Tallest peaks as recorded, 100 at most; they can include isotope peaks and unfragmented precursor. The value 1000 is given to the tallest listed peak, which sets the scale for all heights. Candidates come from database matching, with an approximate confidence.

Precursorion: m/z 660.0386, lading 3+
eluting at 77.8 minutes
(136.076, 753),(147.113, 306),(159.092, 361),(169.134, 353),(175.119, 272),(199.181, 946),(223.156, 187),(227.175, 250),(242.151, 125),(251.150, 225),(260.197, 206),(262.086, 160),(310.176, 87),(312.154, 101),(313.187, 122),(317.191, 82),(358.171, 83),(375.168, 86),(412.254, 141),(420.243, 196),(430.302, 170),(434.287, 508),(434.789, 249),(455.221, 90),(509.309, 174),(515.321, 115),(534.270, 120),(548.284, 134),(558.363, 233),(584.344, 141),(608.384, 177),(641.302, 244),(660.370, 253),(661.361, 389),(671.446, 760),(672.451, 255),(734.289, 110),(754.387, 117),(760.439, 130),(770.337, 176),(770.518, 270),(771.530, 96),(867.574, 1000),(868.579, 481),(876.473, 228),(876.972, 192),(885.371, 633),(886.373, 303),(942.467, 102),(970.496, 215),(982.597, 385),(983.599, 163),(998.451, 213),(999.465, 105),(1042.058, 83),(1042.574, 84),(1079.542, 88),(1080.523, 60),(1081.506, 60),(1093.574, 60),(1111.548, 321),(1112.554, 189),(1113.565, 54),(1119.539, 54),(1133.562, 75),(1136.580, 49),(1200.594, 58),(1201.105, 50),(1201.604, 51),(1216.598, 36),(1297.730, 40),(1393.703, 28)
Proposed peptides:
  IIKDGGPWEDPVLQAVLK (high, 99%)
Modified residues: none; Chemical formula: C92H148N22O26; Calculated monoisotopic mass: 1977.0935 Da; Mass error: +0.2 ppm; Matched intensity: 57%; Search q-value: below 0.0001; Species: Mus musculus; Precursor neutral mass: 1977.094 Da; Order not shown by the fragments: K3-G6, W8-E9, A15-V16
Fragment ions:
mz,ion
867.57,y8+
199.18,a2+
671.45,y6+
434.29,y8++
868.58,y8+ isotope
982.60,y9+
159.09,imm W
169.13,b3-H2O++
1111.55,b10+
147.11,y1+
770.52,y7+
672.45,y6+ isotope
227.18,b2+
434.79,y8++ isotope
558.36,y5+
876.47,y16++
260.20,y2+
876.97,y16++ isotope
1112.55,b10+ isotope
509.31,b5-H2O+
430.30,y4+
983.60,y9+ isotope
412.25,internal-VLQA
584.34,b6+
242.15,internal-LQ
313.19,internal-LQA
312.15,internal-DPV
358.17,internal-KDGG
1113.57,b10+ 2nd isotope
1297.73,y11+

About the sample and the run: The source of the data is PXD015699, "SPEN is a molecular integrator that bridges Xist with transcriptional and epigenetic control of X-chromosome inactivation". The sample analysed here came from Mus musculus. The sample: material: nuclear extract; extract: GFP-trap immunoprecipitate. The digesting enzyme was trypsin. The spectra come from Q Exactive HF-X, and fragmentation was by HCD.